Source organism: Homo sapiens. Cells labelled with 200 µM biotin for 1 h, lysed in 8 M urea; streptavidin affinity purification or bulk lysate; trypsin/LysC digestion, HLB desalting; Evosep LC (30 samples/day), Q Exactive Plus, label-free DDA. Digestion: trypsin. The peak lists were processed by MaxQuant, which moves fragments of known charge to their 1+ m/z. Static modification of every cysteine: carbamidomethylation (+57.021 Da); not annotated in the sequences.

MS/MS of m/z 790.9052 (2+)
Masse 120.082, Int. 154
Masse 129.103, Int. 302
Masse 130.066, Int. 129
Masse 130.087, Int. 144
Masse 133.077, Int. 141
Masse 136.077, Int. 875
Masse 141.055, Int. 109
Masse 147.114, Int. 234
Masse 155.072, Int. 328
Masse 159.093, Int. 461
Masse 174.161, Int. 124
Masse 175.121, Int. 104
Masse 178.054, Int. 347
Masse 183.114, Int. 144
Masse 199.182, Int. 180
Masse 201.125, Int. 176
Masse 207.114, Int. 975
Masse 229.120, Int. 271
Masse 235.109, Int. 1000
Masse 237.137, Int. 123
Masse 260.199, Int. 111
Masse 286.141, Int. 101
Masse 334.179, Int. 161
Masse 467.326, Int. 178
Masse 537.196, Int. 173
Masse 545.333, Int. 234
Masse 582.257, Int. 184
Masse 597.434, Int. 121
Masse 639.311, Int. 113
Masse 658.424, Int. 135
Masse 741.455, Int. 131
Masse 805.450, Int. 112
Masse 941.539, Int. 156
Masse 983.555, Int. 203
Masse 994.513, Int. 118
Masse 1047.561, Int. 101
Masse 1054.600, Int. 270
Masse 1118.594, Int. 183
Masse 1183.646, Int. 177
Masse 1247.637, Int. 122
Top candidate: AYVEANQM(ox)LGDLIK
Assignment confidence: 0.99
Theoretical neutral mass: 1579.7916 Da
Error: +2.7 ppm
Intensity explained: 64%
Source protein: Pyruvate carboxylase, mitochondrial (PC, P11498)
Position in protein: 893-906
Taxon: Homo sapiens
Residues whose order the peaks leave open: A1-Y2, N6-Q7, G10-L12
Peak annotations: 235.109 b2, 207.114 a2, 136.077 imm Y, 129.103 y1-H2O, 229.120 internal VE, 1054.600 y10-CH4SO, 147.114 y1, 545.333 y5, 983.555 y9-CH4SO, 1118.594 y10, 1183.646 y11-CH4SO, 201.125 internal VE-CO, 334.179 b3, 130.087 y1-NH3, 658.424 y6, 741.455 y7-CH4SO, 1247.637 y11, 805.450 y7, 260.199 y2, 286.141 internal LGD, 1047.561 y9